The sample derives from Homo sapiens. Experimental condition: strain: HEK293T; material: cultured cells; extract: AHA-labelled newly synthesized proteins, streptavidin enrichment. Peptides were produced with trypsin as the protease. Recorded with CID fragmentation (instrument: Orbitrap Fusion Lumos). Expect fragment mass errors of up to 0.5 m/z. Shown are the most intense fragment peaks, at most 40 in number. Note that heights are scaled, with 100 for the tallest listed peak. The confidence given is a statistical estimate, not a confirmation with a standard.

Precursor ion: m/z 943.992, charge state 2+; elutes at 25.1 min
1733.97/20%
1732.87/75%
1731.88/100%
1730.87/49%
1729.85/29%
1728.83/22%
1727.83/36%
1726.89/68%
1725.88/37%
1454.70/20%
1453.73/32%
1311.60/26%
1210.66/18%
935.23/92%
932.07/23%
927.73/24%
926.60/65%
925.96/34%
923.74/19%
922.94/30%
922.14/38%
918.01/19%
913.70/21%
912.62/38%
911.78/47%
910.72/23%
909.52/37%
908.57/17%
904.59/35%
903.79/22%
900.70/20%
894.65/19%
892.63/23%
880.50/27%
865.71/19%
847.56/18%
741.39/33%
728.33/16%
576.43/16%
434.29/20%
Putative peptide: [TMTpro]-EAATSTLGGLGFSSER
Conf.: good, 90%
Modified residues: a TMTpro tag on the N-terminus
Molecular formula: C74[13C]7H132N20[15N]2O29
Theoretical neutral mass: 1885.9706 Da
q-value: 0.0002
Protein match: BCL-6 corepressor (BCOR, Q6W2J9)
Protein positions: 103-118
Taxon: Homo sapiens
Measured neutral mass: 1885.969 Da
Peak identities: 909.52: y9+, 1210.66: y12+ +STL, 1311.60: y13+ +T, 1453.73: y15+ +AA, 434.29: b1+ +[TMTpro]-E, 576.43: b3+ +AA, 865.71: b6+ +TST, 847.56: b6-H2O+, 935.23: p-H2O++, 910.72: y9+ isotope, 1454.70: y15+ isotope